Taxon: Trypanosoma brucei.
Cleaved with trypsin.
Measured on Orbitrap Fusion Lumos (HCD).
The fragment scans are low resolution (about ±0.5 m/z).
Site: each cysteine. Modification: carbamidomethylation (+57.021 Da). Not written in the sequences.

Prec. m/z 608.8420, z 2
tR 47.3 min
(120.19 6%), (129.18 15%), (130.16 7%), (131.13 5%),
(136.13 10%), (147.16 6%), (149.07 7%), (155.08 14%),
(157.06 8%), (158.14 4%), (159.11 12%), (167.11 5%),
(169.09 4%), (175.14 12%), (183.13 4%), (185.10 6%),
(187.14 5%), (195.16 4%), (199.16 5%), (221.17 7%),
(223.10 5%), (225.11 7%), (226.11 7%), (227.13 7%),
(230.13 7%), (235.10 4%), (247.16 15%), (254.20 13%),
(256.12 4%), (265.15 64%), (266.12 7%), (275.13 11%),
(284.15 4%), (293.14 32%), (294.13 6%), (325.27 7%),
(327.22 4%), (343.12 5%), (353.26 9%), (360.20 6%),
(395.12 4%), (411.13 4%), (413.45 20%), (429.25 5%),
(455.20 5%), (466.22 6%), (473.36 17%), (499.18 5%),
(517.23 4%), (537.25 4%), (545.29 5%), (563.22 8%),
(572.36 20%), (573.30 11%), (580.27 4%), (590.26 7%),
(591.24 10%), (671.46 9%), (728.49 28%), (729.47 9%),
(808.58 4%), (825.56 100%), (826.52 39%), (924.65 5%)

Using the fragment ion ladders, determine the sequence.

The precursor m/z of 608.8420 at charge 2+ translates to a neutral mass of 1215.669 Da.

y series, read from the C-terminus, starting from water plus a proton (19.018):
y1 175.14: +156.12 = R
y3 360.20: +185.06 = a gap that may be A + N, or G + K/Q (this step gives no order)
y4 473.36: +113.16 = L/I
y5 572.36: +99.00 = V
y6 671.46: +99.10 = V
y7 728.49: +57.03 = G
y8 825.56: +97.07 = P
y9 924.65: +99.09 = V
Last y ion to MH+: 292.03 = a gap that may be E + Y (this step gives no order)

These singly charged ions give only part of the sequence: [292.03 Da]VPGVVL[185.06 Da]R. I and L are not distinguished.

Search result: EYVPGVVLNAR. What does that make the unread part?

EY accounts for the 292.03 gap (calc. 292.106).
NA accounts for the 185.06 gap (calc. 185.080).
The peptide's calculated mass is 1215.661 Da.

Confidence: 0.99
Fragment matches:
175.14 → y1
360.20 → y3
473.36 → y4
572.36 → y5
671.46 → y6
728.49 → y7
825.56 → y8
413.45 → y8²⁺
924.65 → y9
293.14 → b2
157.06 → y1-H2O
343.12 → y3-NH3
808.58 → y8-NH3
275.13 → b2-H2O
265.15 → a2
136.13 → immonium Y
729.47 → y7+i
826.52 → y8+i